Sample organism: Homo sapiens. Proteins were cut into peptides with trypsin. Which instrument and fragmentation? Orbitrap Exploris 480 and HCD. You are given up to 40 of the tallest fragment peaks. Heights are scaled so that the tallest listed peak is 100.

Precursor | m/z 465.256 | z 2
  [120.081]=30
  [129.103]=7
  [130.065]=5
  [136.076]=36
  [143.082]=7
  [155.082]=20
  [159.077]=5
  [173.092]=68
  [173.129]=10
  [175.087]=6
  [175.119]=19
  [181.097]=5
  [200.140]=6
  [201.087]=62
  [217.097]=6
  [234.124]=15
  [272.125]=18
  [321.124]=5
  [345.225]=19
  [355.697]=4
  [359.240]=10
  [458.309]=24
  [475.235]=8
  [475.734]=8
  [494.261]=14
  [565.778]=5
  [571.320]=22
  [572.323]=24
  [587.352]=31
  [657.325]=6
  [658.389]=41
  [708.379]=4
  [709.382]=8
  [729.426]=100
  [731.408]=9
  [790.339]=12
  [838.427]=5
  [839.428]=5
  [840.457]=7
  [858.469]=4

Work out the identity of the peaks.
y1 (175.119) | y3 (345.225) | y4 (458.309) | y5 (587.352) | y6 (658.389) | y7 (729.426) | y8 (858.469) | b2 (201.087) | b3 (272.125) | y8-18 (840.457) | a2 (173.092) | internal-AA (143.082)

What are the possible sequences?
{"AEAAELGLR": 0.99}

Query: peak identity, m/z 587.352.
The signal at m/z 587.352 corresponds to y5, namely the last 5 residues (ELGLR), charge 1+.

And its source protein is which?
Rootletin (CROCC, Q5TZA2), residues 1396 to 1404.

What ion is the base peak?
Peak at m/z 729.426, assigned y7: the last 7 residues (AAELGLR), charge 1+.

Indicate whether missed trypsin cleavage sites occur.
Zero.